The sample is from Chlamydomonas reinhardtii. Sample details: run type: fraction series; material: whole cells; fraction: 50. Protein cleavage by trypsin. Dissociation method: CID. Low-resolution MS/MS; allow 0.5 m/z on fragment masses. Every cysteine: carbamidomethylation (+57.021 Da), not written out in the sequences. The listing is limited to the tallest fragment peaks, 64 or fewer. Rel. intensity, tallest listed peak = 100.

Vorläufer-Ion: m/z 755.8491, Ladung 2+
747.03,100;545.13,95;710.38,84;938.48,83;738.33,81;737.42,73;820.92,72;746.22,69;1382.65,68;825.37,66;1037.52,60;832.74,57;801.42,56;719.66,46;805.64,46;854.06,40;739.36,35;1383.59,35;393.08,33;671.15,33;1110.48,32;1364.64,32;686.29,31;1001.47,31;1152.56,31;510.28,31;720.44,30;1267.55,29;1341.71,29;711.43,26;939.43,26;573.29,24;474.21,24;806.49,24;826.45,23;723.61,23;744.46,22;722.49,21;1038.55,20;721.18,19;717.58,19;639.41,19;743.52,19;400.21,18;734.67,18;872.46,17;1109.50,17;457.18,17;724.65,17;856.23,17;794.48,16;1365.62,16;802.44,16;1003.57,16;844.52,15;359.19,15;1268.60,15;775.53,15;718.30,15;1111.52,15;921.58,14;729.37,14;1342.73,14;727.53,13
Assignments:
510.28 y4
639.41 y5 +E
710.38 y6 +A
825.37 y7 +D
938.48 y8 +I
1037.52 y9 +V
1152.56 y10 +D
1267.55 y11 +D
1382.65 y12 +D
359.19 b3 +KDD
474.21 b4 +D
573.29 b5 +V
686.29 b6 +I
801.42 b7 +D
872.46 b8 +A
1001.47 b9 +E
1364.64 b12 +FTD
457.18 b4-17
747.03 prec-18^2
711.43 y6 M+1
802.44 b7 M+1
826.45 y7 M+1
939.43 y8 M+1
1038.55 y9 M+1
1268.60 y11 M+1
1383.59 y12 M+1
Candidates:
1) KDDDVIDAEFTDK (0.99)
Order not fixed by the main ion series: F10-D12